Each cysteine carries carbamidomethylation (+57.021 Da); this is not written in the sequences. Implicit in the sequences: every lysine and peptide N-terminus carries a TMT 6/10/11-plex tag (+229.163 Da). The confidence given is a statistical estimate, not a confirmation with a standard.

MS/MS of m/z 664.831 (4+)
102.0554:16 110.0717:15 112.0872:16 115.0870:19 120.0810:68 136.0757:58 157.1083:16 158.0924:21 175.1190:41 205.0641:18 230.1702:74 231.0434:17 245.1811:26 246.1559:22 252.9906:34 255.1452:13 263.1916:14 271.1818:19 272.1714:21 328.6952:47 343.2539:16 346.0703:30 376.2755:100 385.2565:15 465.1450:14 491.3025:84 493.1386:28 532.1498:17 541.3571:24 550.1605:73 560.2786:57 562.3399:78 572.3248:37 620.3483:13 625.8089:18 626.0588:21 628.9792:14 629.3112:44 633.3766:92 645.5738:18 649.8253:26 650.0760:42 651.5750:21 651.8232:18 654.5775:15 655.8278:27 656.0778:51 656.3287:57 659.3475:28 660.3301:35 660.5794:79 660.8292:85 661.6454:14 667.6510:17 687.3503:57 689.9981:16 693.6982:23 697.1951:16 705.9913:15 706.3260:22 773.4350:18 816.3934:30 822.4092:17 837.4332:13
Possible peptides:
1. LGGDDEERESSLRPDDDRIPR | 99%
Modifications: only the fixed ones
Theoretical neutral mass: 2655.3051 Da
Protein: Eukaryotic translation initiation factor 3 subunit A (Eif3a, P23116)
Protein positions: 939-959
Neutral mass: 2655.295 Da
Order not fixed by the main ion series: G2-D4, E7-D15
Peak labels: parent-NH3^4+ 13C (660.8292), parent-NH3^4+ (660.5794), cleaved tag (230.1702), b5 (687.3503), y5^2+ (328.6952), b15^3+ (629.3112), y1 (175.1190), b4 (572.3248), parent-H2O^4+ (660.3301), b6 (816.3934), y4 (541.3571), b17^3+ 13C (706.3260), y2 (272.1714), y1-NH3 (158.0924), y4^2+ (271.1818), b16^3+ (667.6510), imm R-NH3 (112.0872), y1-H2O (157.1083), imm E (102.0554), b1 (343.2539), y3 (385.2565), b17^3+ (705.9913), y2-NH3 (255.1452)

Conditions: Source species: Mus musculus. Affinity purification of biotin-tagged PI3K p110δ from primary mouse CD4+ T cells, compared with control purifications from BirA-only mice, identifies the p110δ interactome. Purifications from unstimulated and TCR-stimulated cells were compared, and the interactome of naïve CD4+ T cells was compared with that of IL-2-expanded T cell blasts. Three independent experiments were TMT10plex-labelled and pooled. The sample: material: CD4+ T cell blasts; extract: streptavidin affinity purification; mixed: p110δ-AviTag vs control pull-down, unstimulated vs TCR-stimulated. Digestion: trypsin. Precursors were fragmented using HCD; instrument: Q Exactive Plus.